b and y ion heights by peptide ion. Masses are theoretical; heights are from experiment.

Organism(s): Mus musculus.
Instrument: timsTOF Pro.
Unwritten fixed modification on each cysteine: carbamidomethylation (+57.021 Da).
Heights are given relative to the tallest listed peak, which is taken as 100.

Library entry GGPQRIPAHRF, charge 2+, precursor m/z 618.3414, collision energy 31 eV
322.187 63 y(2)
340.162 65 b(4)
459.246 27 y(3)
496.263 79 b(5)
530.283 40 y(4)
609.347 47 b(6)
627.336 100 y(5)
706.399 26 b(7)
740.420 28 y(6)
777.437 44 b(8)
914.495 19 b(9)

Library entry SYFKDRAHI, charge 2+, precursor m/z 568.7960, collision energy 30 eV
340.198 23 y(3)
398.171 12 b(3)
496.299 28 y(4)
526.266 7 b(4)
611.326 54 y(5)
641.293 23 b(5)
739.421 100 y(6)
797.394 17 b(6)
868.431 18 b(7)
886.489 100 y(7)
1005.490 9 b(8)
1049.553 11 y(8)

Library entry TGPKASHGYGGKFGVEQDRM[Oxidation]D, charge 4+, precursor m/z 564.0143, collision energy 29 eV
478.733 23 b(10)(2+)
507.244 55 b(11)(2+)
542.293 71 b(6)
552.208 29 y(4)
556.737 60 y(9)(2+)
649.296 37 y(11)(2+)
673.336 100 b(14)(2+)
677.806 62 y(12)(2+)
679.352 74 b(7)
787.849 47 y(14)(2+)
809.309 56 y(6)
965.399 39 y(8)

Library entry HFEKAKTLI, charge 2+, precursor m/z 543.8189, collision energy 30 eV
346.234 48 y(3)
414.177 62 b(3)
542.272 100 b(4)
545.366 12 y(5)
613.309 50 b(5)
741.404 25 b(6)
802.503 49 y(7)
842.452 27 b(7)
949.572 38 y(8)
955.536 44 b(8)

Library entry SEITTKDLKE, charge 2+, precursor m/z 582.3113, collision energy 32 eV
330.166 29 b(3)
389.239 53 y(3)
431.214 58 b(4)
504.266 7 y(4)
532.261 32 b(5)
632.361 54 y(5)
660.356 33 b(6)
733.409 100 y(6)
775.383 91 b(7)
834.457 91 y(7)
888.467 36 b(8)
947.541 54 y(8)

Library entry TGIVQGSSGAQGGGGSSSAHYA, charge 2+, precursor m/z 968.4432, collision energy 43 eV
371.229 67 b(4)
390.177 60 y(3)
461.214 48 y(4)
499.287 100 b(5)
548.246 83 y(5)
556.309 83 b(6)
635.278 36 y(6)
643.341 59 b(7)
722.310 67 y(7)
730.373 55 b(8)
779.332 43 y(8)
787.394 39 b(9)
836.353 27 y(9)
858.432 61 b(10)
893.375 59 y(10)
950.396 74 y(11)
986.490 27 b(11)
1043.512 55 b(12)
1078.455 58 y(12)
1100.533 62 b(13)

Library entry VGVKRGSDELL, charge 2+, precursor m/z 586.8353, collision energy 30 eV
374.229 100 y(3)
540.362 93 b(5)
597.383 61 b(6)
633.309 61 y(6)
684.415 43 b(7)
789.410 12 y(7)
799.442 60 b(8)
917.505 65 y(8)
928.485 88 b(9)
1016.573 26 y(9)
1041.569 60 b(10)
1073.595 49 y(10)

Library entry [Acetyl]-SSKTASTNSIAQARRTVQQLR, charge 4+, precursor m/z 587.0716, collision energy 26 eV
345.177 63 b(3)
410.196 97 b(8)(2+)
446.225 83 b(4)
517.262 83 b(5)
544.320 72 y(4)
604.294 51 b(6)
663.889 94 y(11)(2+)
744.436 60 y(6)
820.969 68 y(14)(2+)
915.009 100 y(16)(2+)

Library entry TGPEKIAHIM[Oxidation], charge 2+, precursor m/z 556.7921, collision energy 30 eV
385.172 7 b(4)
416.196 40 y(3)
487.233 100 y(4)
513.267 55 b(5)
600.317 71 y(5)
626.351 43 b(6)
697.388 33 b(7)
728.412 95 y(6)
834.447 48 b(8)
857.455 48 y(7)
947.531 49 b(9)
954.508 44 y(8)
1011.529 54 y(9)

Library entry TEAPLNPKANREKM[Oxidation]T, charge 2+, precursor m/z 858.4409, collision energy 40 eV
399.187 100 b(4)
512.271 82 b(5)
626.314 95 b(6)
851.462 84 b(8)
865.420 16 y(7)
922.499 36 b(9)
1090.567 86 y(9)

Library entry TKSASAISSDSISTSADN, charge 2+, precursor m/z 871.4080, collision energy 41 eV
317.182 23 b(3)
319.125 21 y(3)
388.219 35 b(4)
406.157 82 y(4)
475.251 24 b(5)
507.205 88 y(5)
546.288 51 b(6)
594.237 100 y(6)
659.372 65 b(7)
707.321 46 y(7)
746.404 31 b(8)
794.353 16 y(8)
833.436 5 b(9)
909.380 31 y(9)
948.463 14 b(10)
996.412 18 y(10)
1035.495 47 b(11)
1083.444 37 y(11)

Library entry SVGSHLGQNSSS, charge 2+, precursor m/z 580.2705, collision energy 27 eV
394.157 98 y(4)
468.220 100 b(5)
579.237 82 y(6)
581.304 75 b(6)
638.326 68 b(7)
766.384 14 b(8)
880.427 40 b(9)
967.459 75 b(10)
973.433 97 y(10)
1054.491 71 b(11)